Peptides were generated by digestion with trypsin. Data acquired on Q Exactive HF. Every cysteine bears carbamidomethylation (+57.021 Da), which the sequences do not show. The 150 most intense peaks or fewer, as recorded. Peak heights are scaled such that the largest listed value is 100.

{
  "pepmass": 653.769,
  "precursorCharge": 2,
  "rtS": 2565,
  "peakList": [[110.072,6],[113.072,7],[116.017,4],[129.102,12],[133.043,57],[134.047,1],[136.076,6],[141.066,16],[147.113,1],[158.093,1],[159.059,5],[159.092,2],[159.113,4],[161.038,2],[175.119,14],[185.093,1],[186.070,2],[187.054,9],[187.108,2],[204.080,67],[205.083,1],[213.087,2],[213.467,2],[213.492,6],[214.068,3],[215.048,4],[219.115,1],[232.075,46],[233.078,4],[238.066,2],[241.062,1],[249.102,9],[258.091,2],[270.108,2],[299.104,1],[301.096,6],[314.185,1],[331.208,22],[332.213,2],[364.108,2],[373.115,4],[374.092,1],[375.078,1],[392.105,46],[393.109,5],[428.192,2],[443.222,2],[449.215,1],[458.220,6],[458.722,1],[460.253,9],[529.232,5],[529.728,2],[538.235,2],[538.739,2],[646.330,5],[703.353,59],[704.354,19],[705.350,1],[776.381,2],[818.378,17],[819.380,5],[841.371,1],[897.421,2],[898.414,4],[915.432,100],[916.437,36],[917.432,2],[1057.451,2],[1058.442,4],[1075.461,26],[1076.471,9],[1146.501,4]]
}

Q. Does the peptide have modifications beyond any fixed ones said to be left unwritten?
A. Modifications to report: none.

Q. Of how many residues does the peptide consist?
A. A total of 11 residues.

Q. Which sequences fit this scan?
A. CACPDGWEGVR
Conf.: very high, 99%
Alternative assignments: none

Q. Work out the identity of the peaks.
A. y_1 = 175.119 | y_3 = 331.208 | y_4 = 460.253 | y_5 = 646.330 | y_6 = 703.353 | y_7 = 818.378 | y_8 = 915.432 | y_8^2 = 458.220 | y_9 = 1075.461 | y_9^2 = 538.235 | y_10 = 1146.501 | b_2 = 232.075 | b_3 = 392.105 | y_1-17 = 158.093 | y_3-17 = 314.185 | y_4-17 = 443.222 | y_8-18 = 897.421 | y_8-17 = 898.414 | y_8-18^2 = 449.215 | y_9-18 = 1057.451 | y_9-17 = 1058.442 | y_9-18^2 = 529.232 | b_2-18 = 214.068 | b_3-18 = 374.092 | a_1 = 133.043 | a_2 = 204.080 | a_3 = 364.108 | int(PD-28) = 185.093 | int(PD) = 213.087 | int(CP) = 258.091 | int(PDG) = 270.108 | int(CPD) = 373.115 | W immonium = 159.092 | a_1 13C = 134.047 | a_2 13C = 205.083 | b_2 13C = 233.078 | y_3 13C = 332.213 | b_3 13C = 393.109 | y_8^2 13C = 458.722 | y_9^2 13C = 538.739 | y_6 13C = 704.354 | y_7 13C = 819.380 | y_8 13C = 916.437 | y_9 13C = 1076.471

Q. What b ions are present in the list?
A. b2 and b3.

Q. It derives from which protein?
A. Sushi, von Willebrand factor type A, EGF and pentraxin domain-containing protein 1 (DPMN_082738, A0A9D3Y9T2), residues 3612 to 3622.

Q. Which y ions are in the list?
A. y1, y3, y4, y5, y6, y7, y8, y9 and y10.

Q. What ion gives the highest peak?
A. m/z 915.432 is identified as y_8, representing the last 8 residues (PDGWEGVR), charge 1+.